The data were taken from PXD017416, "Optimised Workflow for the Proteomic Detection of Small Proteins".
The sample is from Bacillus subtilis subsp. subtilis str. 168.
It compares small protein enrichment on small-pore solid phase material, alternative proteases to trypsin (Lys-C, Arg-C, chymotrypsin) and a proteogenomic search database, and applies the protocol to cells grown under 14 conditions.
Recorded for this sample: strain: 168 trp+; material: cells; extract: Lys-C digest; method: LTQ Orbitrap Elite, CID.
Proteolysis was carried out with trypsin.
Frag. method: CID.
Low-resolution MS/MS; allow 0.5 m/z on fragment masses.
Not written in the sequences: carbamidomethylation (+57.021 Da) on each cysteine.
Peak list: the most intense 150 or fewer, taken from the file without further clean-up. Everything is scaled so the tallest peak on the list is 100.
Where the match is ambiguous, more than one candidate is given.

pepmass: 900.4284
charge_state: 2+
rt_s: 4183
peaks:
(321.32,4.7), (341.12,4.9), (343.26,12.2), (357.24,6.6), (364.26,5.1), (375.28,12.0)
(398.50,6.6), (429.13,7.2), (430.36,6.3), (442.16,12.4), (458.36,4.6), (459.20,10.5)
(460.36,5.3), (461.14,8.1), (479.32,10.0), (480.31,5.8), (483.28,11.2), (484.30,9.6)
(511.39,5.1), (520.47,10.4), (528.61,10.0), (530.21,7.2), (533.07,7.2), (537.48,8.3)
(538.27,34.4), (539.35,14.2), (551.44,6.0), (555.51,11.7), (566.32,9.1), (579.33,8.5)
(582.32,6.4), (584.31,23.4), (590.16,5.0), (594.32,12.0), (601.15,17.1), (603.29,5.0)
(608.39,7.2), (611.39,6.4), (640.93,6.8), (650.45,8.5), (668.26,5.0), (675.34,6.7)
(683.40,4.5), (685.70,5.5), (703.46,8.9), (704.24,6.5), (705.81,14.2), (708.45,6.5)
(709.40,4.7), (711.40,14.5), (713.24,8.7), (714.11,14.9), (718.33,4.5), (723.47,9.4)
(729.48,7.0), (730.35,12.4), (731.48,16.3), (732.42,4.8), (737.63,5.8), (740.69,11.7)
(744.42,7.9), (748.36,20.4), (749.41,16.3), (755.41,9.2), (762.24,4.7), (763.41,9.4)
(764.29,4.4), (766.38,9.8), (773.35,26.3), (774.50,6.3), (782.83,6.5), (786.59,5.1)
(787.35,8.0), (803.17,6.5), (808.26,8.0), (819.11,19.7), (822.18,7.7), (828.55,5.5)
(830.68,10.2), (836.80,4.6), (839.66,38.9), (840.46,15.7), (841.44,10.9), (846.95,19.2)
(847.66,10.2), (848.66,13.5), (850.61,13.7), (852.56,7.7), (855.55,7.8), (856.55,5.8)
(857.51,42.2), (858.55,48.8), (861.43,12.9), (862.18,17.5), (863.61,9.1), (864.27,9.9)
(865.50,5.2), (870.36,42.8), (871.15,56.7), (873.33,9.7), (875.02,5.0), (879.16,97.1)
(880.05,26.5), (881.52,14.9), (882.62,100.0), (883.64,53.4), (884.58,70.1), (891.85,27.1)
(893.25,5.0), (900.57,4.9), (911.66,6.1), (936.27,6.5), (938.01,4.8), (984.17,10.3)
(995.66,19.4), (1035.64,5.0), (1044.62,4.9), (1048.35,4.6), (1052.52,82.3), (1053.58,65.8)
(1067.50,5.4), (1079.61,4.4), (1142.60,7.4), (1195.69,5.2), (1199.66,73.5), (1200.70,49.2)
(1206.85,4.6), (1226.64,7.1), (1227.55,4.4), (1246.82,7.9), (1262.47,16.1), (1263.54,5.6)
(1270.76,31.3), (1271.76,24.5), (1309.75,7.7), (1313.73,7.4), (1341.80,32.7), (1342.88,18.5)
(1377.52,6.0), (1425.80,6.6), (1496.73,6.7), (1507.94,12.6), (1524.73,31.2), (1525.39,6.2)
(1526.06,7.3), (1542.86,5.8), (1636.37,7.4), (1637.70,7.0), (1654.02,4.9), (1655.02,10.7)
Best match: SEAK(+43.01)AAFGNDEVYVEK, 0.70; else (+43.01)-SEAKAAFGNDEVYVEK, 0.20
Same sequence; the site is what is uncertain.
Protein's organism: Bacillus subtilis
Labelled peaks (top candidate): 375.28 -> y3 | 538.27 -> y4 | 766.38 -> y6 | 881.52 -> y7 | 995.66 -> y8 | 1052.52 -> y9 | 1199.66 -> y10 | 1270.76 -> y11 | 1341.80 -> y12 | 459.20 -> b4 | 530.21 -> b5 | 601.15 -> b6 | 748.36 -> b7 | 1262.47 -> b12 | 1425.80 -> b13 | 1524.73 -> b14 | 357.24 -> y3-18 | 442.16 -> b4-17 | 584.31 -> b6-17 | 730.35 -> b7-18 | 731.48 -> b7-17 | 787.35 -> b8-18 | 539.35 -> y4 isotope | 732.42 -> b7-17 isotope | 1053.58 -> y9 isotope | 1200.70 -> y10 isotope | 1263.54 -> b12 isotope | 1271.76 -> y11 isotope | 1342.88 -> y12 isotope